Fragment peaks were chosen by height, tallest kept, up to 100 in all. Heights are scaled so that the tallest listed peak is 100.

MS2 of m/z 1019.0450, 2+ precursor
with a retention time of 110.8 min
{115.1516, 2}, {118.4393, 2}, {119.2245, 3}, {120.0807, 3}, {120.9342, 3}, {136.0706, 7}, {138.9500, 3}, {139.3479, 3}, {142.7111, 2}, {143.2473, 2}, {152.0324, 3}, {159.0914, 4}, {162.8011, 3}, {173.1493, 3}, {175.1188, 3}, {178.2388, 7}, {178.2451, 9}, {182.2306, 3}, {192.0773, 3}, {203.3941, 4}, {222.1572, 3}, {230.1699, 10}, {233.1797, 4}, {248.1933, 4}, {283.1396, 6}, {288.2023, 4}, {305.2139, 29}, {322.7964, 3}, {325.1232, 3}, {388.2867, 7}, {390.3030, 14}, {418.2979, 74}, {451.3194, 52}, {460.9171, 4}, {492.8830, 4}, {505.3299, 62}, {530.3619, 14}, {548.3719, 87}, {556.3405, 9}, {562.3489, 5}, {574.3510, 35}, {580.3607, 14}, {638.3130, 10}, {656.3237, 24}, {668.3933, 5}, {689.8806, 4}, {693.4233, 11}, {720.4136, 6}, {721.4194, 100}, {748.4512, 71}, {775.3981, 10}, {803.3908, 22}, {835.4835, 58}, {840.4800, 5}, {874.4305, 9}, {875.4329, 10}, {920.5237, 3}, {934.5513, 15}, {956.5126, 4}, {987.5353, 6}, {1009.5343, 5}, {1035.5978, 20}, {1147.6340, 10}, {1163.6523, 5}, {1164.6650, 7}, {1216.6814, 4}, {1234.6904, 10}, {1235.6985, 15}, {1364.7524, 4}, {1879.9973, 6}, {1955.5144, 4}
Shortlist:
1) (+304.21)-LSC(+47.98)FAQTVSPAEK(+304.21) (90%)
Theoretical neutral mass: 2036.0745 Da
Mass error: +0.4 ppm
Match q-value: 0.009
From protein: Fascin (FSCN1, Q16658)
Residues: 119-131
Taxon: Homo sapiens
Observed mass: 2036.075 Da
What each peak is:
418.2979 → b1
748.4512 → y4
505.3299 → b2
835.4835 → y5
451.3194 → y1
305.2139 → cleaved tag
656.3237 → b3
803.3908 → b4
1035.5978 → y7
934.5513 → y6
1235.6985 → y9 M+1
580.3607 → y2
390.3030 → a1
1234.6904 → y9
638.3130 → b3-H2O
775.3981 → a4
875.4329 → b5 M+1
874.4305 → b5
1164.6650 → y8 M+1
1163.6523 → y8
562.3489 → y2-H2O
1216.6814 → y9-H2O
120.0807 → imm F

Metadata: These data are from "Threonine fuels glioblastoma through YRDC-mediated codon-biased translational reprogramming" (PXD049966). Sample from Homo sapiens. Sample conditions: strain: GSC456; material: glioblastoma stem cells; health: glioblastoma; fraction: 04. The protein sample was treated with trypsin for digestion. Instrument: Orbitrap Fusion Lumos, HCD.